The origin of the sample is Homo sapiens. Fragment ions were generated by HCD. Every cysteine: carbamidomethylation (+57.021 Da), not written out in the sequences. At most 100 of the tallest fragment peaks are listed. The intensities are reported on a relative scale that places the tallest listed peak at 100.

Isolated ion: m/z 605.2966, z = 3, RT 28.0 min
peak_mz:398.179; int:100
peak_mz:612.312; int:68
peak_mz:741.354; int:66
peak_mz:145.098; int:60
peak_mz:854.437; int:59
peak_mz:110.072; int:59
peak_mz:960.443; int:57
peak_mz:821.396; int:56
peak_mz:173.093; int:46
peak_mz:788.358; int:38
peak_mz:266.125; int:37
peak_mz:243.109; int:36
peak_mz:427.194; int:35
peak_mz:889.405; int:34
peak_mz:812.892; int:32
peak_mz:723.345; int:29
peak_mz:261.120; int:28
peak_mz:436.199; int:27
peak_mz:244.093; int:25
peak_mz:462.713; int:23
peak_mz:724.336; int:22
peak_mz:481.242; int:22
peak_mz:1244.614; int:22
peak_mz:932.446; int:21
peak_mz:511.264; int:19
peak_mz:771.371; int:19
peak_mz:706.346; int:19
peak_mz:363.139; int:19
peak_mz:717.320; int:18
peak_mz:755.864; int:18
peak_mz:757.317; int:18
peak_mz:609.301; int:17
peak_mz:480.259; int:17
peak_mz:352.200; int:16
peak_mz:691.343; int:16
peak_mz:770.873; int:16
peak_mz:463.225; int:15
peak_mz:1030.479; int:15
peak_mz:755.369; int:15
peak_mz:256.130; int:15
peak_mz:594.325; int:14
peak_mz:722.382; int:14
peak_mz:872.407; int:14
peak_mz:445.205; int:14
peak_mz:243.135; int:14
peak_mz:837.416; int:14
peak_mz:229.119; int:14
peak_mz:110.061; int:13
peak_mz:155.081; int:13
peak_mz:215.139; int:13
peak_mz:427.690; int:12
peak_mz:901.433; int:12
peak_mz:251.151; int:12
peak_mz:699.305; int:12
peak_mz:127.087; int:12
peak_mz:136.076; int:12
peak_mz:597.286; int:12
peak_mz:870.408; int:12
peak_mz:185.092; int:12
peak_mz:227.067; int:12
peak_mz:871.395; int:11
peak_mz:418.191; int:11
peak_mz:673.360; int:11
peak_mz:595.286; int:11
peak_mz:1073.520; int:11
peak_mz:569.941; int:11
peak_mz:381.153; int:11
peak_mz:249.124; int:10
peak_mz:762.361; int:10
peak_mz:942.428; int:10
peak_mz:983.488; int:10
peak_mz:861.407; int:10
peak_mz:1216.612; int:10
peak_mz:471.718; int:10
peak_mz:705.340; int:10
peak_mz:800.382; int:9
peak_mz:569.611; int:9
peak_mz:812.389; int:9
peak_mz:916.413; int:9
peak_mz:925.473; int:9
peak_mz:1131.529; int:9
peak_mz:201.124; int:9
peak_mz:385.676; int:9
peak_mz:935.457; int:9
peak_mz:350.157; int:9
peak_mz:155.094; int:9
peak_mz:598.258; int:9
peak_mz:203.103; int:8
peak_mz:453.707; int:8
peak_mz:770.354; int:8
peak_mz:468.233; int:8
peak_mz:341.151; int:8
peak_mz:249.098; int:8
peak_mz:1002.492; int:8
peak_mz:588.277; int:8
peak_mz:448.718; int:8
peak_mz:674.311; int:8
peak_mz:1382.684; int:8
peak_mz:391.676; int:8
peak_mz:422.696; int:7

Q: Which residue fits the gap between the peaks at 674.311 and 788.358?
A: It works out to 114.047, which fits asparagine (N) (residue mass 114.043).

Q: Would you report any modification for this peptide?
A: No reportable modification.

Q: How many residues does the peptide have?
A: 16 amino acid residues.

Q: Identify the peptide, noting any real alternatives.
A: ATTEDRNTALETLHQN
Confidence: very high, 99%

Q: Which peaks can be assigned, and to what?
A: 398.179 is y3; 612.312 is y5; 741.354 is y6; 145.098 is a2; 854.437 is y7; 110.072 is imm(H); 960.443 is b9; 821.396 is y14^2; 173.093 is b2; 788.358 is b7; 266.125 is int(HQ); 243.109 is y2-18; 889.405 is b8; 723.345 is y6-18; 261.120 is y2; 436.199 is b8-18^2; 244.093 is y2-17; 481.242 is int(ETLH); 932.446 is a9; 511.264 is y4; 771.371 is y13^2 M+1; 706.346 is y12^2; 480.259 is int(TLHQ); 352.200 is int(TLH); 770.873 is y13^2; 445.205 is b8^2; 243.135 is int(LE); 837.416 is y7-17; 155.081 is b2-18; 215.139 is int(TL); 251.151 is int(LH); 185.092 is int(TT-18); 871.395 is b8-18; 595.286 is y5-17; 1073.520 is b10; 381.153 is y3-17; 762.361 is y13-17^2; 942.428 is b9-18; 861.407 is a8; 471.718 is b9-18^2; 812.389 is y14-18^2; 925.473 is y8; 385.676 is b7-18^2; 203.103 is int(TT); 674.311 is b6

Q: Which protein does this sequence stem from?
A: Actin-related protein 2/3 complex subunit 1A (ARPC1A, Q92747), residues 310 to 325.

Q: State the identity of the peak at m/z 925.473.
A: m/z 925.473 is labelled y8, which refers to the last 8 residues (ALETLHQN), charge 1+.